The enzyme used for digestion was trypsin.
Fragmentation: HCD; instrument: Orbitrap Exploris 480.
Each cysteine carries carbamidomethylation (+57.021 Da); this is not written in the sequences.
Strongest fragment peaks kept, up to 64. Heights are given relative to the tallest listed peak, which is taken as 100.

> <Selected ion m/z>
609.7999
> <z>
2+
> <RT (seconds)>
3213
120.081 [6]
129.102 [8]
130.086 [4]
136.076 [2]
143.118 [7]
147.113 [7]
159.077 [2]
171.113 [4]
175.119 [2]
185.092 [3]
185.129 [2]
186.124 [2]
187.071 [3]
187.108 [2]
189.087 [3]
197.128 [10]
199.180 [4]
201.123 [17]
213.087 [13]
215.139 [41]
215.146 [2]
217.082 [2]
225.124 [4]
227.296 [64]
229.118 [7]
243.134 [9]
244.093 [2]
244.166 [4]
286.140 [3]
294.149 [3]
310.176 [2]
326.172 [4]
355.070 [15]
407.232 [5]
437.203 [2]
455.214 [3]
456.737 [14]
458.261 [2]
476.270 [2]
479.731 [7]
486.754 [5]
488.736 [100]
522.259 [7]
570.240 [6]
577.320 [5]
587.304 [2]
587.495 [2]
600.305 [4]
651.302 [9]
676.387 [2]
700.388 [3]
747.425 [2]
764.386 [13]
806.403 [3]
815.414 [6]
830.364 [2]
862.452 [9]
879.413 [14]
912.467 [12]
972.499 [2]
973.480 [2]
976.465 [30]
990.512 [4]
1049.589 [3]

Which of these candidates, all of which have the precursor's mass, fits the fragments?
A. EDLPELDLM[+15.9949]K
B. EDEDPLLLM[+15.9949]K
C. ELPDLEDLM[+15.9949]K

Candidate C, ELPDLEDLM[+15.9949]K. Matches among the b and y ions: 6 for A, 3 for B and 11 for C.

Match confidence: 0.99
Ion assignments: 129.102 (y1-18); 130.086 (y1-17); 147.113 (y1); 185.092 (int(PD-28)); 201.123 (int(DL-28)); 213.087 (int(PD)); 215.139 (a2); 225.124 (b2-18); 229.118 (int(DL)); 243.134 (b2); 294.149 (y2); 326.172 (int(LPD)); 407.232 (y3); 437.203 (b4-18); 455.214 (b4); 456.737 (y8-64^2); 458.261 (y4-64); 479.731 (y8-18^2); 488.736 (y8^2); 522.259 (y4); 570.240 (int(PDLED)); 587.304 (y5-64); 651.302 (y5); 700.388 (y6-64); 764.386 (y6); 815.414 (y7-64); 879.413 (y7); 912.467 (y8-64); 976.465 (y8)